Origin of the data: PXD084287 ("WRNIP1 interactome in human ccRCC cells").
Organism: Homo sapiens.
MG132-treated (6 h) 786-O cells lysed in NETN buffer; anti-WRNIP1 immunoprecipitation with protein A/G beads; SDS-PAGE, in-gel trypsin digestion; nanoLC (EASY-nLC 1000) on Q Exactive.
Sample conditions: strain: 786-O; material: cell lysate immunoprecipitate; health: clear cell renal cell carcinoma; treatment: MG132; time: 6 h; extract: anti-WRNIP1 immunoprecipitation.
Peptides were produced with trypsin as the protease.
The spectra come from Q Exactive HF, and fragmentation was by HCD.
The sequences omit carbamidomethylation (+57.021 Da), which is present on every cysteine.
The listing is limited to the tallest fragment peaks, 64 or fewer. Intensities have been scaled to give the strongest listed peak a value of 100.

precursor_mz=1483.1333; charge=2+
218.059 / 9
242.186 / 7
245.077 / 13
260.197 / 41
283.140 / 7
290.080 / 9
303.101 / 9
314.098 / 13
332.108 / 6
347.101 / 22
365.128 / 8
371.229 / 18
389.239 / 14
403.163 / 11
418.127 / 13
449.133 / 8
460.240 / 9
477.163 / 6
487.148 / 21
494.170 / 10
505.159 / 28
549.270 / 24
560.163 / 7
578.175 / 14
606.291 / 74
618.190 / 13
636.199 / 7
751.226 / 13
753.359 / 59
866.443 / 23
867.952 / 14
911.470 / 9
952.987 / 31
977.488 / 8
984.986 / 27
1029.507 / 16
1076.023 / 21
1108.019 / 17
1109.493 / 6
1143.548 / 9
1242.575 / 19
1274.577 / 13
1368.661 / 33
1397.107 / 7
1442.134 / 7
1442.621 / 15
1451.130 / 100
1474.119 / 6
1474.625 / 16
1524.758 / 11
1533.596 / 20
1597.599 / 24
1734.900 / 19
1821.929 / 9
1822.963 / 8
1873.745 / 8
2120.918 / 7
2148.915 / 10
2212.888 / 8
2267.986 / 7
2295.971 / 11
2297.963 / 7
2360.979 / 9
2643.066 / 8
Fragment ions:
ion	m/z
GC internal	218.059
y2-H2O	242.186
ED internal	245.077
y2	260.197
CE internal	290.080
b2	303.101
EDS-H2O internal	314.098
EDS internal	332.108
GCE internal	347.101
FGC internal	365.128
y3-H2O	371.229
y3	389.239
CEL internal	403.163
b3	418.127
DSMD internal	449.133
a4	477.163
b4-H2O	487.148
FGCE internal	494.170
b4	505.159
y4	549.270
y5	606.291
b5-H2O	618.190
b5	636.199
b6	751.226
y6	753.359
y7	866.443
y14++	867.952
y15++	911.470
y16-CH4SO++	952.987
y16++	984.986
y8	1029.507
y18-CH4SO++	1076.023
y18++	1108.019
y9	1143.548
y21-CH4SO++	1242.575
y21++	1274.577
y11	1368.661
precursor-CH4SO++	1451.130
precursor-H2O++	1474.119
precursor-NH3++	1474.625
y12	1524.758
b13-CH4SO	1533.596
b13	1597.599
y14	1734.900
y15	1821.929
b18	2212.888
b19-CH4SO	2295.971
Top candidate: [Acetyl]-MEDSMDMDM[Oxidation]SPLRPQNYLFGCELK [very likely, 90%]; alternatively [Acetyl]-MEDSMDM[Oxidation]DMSPLRPQNYLFGCELK [long shot, 5%]
Same sequence; the site is what is uncertain.
Error: +1.6 ppm; Share of listed intensity explained: 86%; Backbone bonds with an ion: 18 of 23; Protein match: Nucleophosmin (NPM1, P06748); Location: 1-24